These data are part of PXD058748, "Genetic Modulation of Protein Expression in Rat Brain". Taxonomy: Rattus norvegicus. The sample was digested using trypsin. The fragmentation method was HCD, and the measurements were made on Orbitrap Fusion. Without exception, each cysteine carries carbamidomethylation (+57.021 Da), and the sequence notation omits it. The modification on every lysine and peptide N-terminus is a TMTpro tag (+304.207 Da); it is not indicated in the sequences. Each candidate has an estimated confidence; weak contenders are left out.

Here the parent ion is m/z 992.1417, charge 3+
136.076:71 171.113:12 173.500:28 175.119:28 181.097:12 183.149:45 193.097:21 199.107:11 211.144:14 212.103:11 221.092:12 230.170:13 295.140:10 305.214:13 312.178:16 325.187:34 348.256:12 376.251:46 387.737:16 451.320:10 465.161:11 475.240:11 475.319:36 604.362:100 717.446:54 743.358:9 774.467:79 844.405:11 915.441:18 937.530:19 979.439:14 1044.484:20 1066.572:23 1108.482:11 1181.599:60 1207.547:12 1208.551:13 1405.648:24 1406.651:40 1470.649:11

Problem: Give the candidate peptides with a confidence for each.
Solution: AVEIGYEDPINPTYEATNAM[+15.9949]YHR
Reliability: 0.99

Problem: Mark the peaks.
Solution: 136.076 (imm Y), 171.113 (IG internal), 175.119 (y1), 181.097 (PT-H2O internal), 183.149 (PI-CO internal), 193.097 (GY-CO internal), 199.107 (PT internal), 211.144 (PI internal), 212.103 (NP internal), 221.092 (GY internal), 305.214 (whole tag), 312.178 (y2), 325.187 (PIN internal), 348.256 (a1), 376.251 (b1), 465.161 (GYED internal), 475.240 (y3), 475.319 (b2), 604.362 (b3), 717.446 (b4), 743.358 (y6-CH4SO), 774.467 (b5), 844.405 (y7-CH4SO), 915.441 (y8-CH4SO), 937.530 (b6), 979.439 (y8), 1044.484 (y9-CH4SO), 1066.572 (b7), 1108.482 (y9), 1181.599 (b8), 1207.547 (y10-CH4SO), 1208.551 (y10-CH4SO+i), 1405.648 (y12-CH4SO), 1406.651 (y12-CH4SO+i)

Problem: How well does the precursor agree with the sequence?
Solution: Error in ppm: -3.6 (calculated m/z 992.1453).